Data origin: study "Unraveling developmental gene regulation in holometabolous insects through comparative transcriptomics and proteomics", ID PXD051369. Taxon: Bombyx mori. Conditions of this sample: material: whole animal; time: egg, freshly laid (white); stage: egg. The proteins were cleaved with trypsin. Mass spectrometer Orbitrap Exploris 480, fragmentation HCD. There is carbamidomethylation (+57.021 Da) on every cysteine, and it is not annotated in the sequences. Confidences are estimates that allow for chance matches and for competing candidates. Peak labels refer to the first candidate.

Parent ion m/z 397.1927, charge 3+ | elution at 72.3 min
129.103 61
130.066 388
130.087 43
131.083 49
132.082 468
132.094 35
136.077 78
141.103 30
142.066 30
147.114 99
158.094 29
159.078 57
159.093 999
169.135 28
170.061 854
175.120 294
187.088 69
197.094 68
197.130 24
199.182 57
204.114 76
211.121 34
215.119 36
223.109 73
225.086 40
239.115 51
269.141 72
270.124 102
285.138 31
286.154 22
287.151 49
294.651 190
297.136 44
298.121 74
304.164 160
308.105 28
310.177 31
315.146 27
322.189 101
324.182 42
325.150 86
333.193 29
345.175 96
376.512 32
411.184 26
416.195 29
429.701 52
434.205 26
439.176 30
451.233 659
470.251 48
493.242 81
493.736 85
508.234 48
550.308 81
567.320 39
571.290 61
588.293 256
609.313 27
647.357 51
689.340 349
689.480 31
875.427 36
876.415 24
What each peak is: y(1) = 175.12 | y(2) = 304.16 | y(3) = 451.23 | y(4) = 588.29 | y(4)++ = 294.65 | y(5) = 689.34 | y(5)++ = 345.18 | y(6) = 875.43 | b(2) = 315.15 | y(1)-NH3 = 158.09 | y(2)-H2O = 286.15 | y(3)-NH3 = 434.21 | y(6)-NH3++ = 429.70 | y(7)-H2O++ = 493.24 | y(7)-NH3++ = 493.74 | b(2)-H2O = 297.14 | b(2)-NH3 = 298.12 | a(2) = 287.15 | int. TH-CO = 211.12 | int. TH = 239.12 | int. HF = 285.14 | int. QWT = 416.20 | immonium W = 159.09
Best match: WQWTHFER
Certainty: secure
Modifications: none
Elemental formula: C57H72N16O13
Theoretical neutral mass: 1188.5465 Da
Mass error: +8.2 ppm
Matched intensity: 50%
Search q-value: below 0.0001
Observed mass: 1188.556 Da
Stretches of unproven order: W1-Q2